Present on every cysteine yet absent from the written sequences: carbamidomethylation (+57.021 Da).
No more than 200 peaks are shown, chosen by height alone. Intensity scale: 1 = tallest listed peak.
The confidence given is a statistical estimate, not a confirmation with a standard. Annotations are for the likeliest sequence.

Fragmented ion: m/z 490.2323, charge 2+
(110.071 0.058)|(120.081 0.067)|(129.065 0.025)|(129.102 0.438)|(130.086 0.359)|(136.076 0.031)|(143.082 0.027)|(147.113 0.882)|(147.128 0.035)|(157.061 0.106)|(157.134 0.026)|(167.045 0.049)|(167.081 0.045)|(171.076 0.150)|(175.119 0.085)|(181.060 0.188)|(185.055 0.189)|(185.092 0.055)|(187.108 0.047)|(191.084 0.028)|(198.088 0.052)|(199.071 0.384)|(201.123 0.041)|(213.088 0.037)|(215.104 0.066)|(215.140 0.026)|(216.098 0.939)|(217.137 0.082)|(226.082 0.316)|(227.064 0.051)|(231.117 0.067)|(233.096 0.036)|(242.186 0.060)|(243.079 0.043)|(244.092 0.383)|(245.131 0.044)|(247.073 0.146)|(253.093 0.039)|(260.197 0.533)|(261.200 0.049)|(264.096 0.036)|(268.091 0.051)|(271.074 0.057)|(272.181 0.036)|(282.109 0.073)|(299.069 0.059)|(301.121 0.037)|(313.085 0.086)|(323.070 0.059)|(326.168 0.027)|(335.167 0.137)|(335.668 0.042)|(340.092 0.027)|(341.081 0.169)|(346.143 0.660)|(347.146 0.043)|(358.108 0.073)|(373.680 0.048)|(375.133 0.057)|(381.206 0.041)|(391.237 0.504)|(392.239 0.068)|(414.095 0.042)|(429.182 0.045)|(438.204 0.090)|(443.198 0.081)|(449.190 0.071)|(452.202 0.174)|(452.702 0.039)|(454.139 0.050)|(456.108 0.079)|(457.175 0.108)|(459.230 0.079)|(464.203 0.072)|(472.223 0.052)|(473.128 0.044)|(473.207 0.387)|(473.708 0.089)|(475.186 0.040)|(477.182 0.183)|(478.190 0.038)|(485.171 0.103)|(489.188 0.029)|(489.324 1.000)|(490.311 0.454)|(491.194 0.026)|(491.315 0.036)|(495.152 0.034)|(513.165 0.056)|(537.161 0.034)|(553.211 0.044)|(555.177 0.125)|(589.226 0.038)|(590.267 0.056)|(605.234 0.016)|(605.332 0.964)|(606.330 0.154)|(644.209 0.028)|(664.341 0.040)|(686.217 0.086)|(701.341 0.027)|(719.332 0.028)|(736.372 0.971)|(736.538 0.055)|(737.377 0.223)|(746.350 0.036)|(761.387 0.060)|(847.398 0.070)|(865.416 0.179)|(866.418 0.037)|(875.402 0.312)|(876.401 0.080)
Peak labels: 147.113 y1, 260.197 y2, 391.237 y3, 605.332 y5, 736.372 y6, 865.416 y7, 244.092 b2, 375.133 b3, 589.226 b5, 129.102 y1-H2O, 130.086 y1-NH3, 242.186 y2-H2O, 847.398 y7-H2O, 226.082 b2-H2O, 227.064 b2-NH3, 358.108 b3-NH3, 473.128 b4-NH3, 216.098 a2, 187.108 internal-DV-CO, 215.104 internal-DV, 217.137 internal-MI-CO, 231.117 internal-VM, 245.131 internal-MI, 247.073 internal-MD, 346.143 internal-MDV, 459.230 internal-DVMI, 475.186 internal-EMDV, 477.182 internal-MDVM, 261.200 y2 isotope, 347.146 internal-MDV isotope, 392.239 y3 isotope, 478.190 internal-MDVM isotope, 606.330 y5 isotope, 737.377 y6 isotope, 866.418 y7 isotope
Assignment: NEMDVMIK, probability 0.99
PTMs: none; Molecular formula: C40H70N10O14S2; Theoretical neutral mass: 978.4514 Da; Mass error: -1.4 ppm; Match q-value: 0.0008; Organism: Mus musculus; Observed mass: 978.450 Da

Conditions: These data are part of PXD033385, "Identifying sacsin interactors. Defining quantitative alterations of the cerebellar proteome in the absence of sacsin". The study covers Homo sapiens and Mus musculus. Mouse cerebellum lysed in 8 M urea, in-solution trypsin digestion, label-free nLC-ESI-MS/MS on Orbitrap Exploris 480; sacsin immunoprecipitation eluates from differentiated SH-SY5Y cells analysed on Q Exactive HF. Recorded for this sample: strain: C57BL/6; material: cerebellum; genotype: wild type; extract: whole tissue lysate (8 M urea); method: Orbitrap Exploris 480. Enzymatic digestion was performed using trypsin. Fragmentation method: HCD.